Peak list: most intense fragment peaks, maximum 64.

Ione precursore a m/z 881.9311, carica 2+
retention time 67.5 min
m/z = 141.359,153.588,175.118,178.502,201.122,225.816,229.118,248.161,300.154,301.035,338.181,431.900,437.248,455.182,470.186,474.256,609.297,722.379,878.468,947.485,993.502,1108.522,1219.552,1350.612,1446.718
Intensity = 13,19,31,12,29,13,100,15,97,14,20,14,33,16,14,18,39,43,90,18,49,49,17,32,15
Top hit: VEALNQDN[+0.9840]GVLGDVYR (confident)
Mods: deamidation on N8 | Elemental formula: C75H119N21O28 | Error: -3.2 ppm | Intensity explained: 78% | Bonds covered: 11 of 15 | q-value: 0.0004 | Protein match: Bifunctional uridylyltransferase/uridylyl-removing enzyme (glnD, A0A0K2GAR8) | Residues: 471-486 | Species: Nitrospira moscoviensis | Measured neutral mass: 1761.848 Da
Assignments: 175.118 y1, 201.122 a2, 229.118 b2, 300.154 b3, 338.181 y2, 437.248 y3, 609.297 y5, 722.379 y6, 878.468 y8, 993.502 y9, 1108.522 y10, 1219.552 y11-NH3, 1350.612 y12

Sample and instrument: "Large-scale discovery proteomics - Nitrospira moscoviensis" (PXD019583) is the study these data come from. The specimen is from Nitrospira moscoviensis. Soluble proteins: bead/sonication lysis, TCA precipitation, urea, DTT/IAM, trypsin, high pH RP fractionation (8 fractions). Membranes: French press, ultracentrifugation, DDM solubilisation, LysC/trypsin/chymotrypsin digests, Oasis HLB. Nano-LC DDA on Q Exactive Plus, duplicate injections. Recorded for this sample: run type: fraction series; strain: M-1; genome: NZ_CP011801.1; material: cells; medium: NOB mineral salts medium with nitrite; setting: membrane bioreactor, steady state; extract: soluble protein fraction, high pH reversed-phase fractionated; fraction: high pH fraction 2. Digestion protease: trypsin.